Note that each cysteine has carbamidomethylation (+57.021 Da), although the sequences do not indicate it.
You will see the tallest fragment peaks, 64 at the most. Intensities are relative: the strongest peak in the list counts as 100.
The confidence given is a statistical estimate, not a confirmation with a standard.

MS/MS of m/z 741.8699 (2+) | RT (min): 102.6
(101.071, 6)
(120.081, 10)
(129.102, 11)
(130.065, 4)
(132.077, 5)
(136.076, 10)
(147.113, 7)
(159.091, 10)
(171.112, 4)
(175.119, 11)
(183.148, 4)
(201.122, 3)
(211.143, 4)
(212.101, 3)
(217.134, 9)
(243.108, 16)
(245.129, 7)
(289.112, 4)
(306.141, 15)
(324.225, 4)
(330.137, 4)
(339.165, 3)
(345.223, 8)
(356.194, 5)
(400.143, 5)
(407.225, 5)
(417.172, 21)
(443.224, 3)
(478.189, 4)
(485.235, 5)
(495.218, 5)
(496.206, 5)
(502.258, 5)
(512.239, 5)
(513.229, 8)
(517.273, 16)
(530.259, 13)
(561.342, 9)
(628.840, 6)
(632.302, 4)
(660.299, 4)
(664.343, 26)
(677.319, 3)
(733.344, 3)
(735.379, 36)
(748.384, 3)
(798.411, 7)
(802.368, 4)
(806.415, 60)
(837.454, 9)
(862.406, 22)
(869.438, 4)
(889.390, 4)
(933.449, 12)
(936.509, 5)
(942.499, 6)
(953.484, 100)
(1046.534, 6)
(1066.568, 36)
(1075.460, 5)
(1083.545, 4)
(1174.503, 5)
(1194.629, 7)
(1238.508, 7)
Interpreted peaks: {"y(1)": 175.119, "y(3)": 345.223, "y(5)": 517.273, "y(6)": 664.343, "y(7)": 735.379, "y(8)": 806.415, "y(9)": 953.484, "y(10)": 1066.568, "y(11)": 1194.629, "b(3)": 289.112, "b(4)": 417.172, "b(5)": 530.259, "b(6)": 677.319, "y(4)-NH3": 443.224, "b(4)-NH3": 400.143, "b(5)-NH3": 513.229, "b(6)-NH3": 660.299, "b(8)-NH3": 802.368, "internal AV": 171.112, "internal NQ": 243.108, "internal NQL": 356.194, "imm Q": 101.071, "imm F": 120.081}
Plausible peptides:
  SSNQLFAAFGDAVR (0.99)
Modifications: none
Elemental formula: C65H99N19O21
Monoisotopic mass: 1481.7263 Da
Share of listed intensity explained: 61%
Backbone bonds with an ion: 9 of 13
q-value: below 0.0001
Precursor neutral mass: 1481.725 Da

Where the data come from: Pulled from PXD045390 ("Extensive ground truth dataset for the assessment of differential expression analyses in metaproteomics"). Digested with trypsin. Mass spectrometer: Orbitrap Exploris 480. Fragmentation method: HCD.